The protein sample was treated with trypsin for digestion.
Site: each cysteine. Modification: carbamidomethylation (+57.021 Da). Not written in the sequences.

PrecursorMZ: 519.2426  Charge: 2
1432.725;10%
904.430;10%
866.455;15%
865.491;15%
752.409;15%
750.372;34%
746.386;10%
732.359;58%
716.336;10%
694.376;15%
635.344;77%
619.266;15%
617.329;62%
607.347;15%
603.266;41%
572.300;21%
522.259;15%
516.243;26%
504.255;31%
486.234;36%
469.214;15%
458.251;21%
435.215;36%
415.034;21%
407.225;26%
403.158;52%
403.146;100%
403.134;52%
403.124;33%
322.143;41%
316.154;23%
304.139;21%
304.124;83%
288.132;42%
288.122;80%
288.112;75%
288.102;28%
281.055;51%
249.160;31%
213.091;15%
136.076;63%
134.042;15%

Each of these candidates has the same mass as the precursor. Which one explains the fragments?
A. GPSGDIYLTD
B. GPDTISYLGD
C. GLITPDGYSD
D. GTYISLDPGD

Best fit: D
Matches among the b and y ions: 1 for A, 1 for B, 1 for C and 9 for D.

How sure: 99%
Peak annotations: 288.122 = y(3)+; 403.146 = y(4)+; 516.243 = y(5)+; 603.266 = y(6)+; 716.336 = y(7)+; 322.143 = b(3)+; 522.259 = b(5)+; 635.344 = b(6)+; 750.372 = b(7)+; 904.430 = b(9)+; 504.255 = b(5)-H2O+; 617.329 = b(6)-H2O+; 732.359 = b(7)-H2O+; 607.347 = a(6)+; 316.154 = internal-SLD; 136.076 = imm(Y)